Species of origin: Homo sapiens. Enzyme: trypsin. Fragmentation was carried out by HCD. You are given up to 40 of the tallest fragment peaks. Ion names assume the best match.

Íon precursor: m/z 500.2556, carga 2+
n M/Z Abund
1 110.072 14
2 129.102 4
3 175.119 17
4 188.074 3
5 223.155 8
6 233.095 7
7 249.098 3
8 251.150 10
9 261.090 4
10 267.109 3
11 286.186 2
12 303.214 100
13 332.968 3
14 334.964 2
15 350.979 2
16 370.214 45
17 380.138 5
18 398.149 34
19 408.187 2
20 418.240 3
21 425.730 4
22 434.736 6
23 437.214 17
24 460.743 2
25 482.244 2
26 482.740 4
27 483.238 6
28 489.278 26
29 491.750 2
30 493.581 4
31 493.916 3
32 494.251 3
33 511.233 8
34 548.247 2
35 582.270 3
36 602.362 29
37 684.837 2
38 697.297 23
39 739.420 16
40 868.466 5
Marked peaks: y(1) +R (175.119) | y(2) +K (303.214) | y(3) +D (418.240) | y(4) +A (489.278) | y(5) +I (602.362) | y(6) +H (739.420) | y(6)²⁺ (370.214) | y(7) +E (868.466) | y(7)²⁺ (434.736) | b(2) +ME (261.090) | b(3) +H (398.149) | b(4) +I (511.233) | b(5) +A (582.270) | b(6) +D (697.297) | y(2)-NH3 (286.186) | y(7)-H2O²⁺ (425.730) | b(3)-H2O (380.138) | a(2) (233.095) | a(4) (483.238) | internal HI-CO (223.155) | internal EH-H2O (249.098) | internal HI (251.150) | internal EH (267.109) | internal HIAD (437.214) | Imm-H (110.072)
Rank 1: MEHIADKR
Assignment confidence: very high
Modified residues: none; Chemical formula: C41H70N14O13S; Monoisotopic mass: 998.4967 Da; Error: -0.1 ppm; Backbone bonds with an ion: 7 of 7; From protein: ATP-sensitive inward rectifier potassium channel 10 (KCNJ10, P78508); Protein positions: 41-48; Organism: Homo sapiens; Residues whose order the peaks leave open: none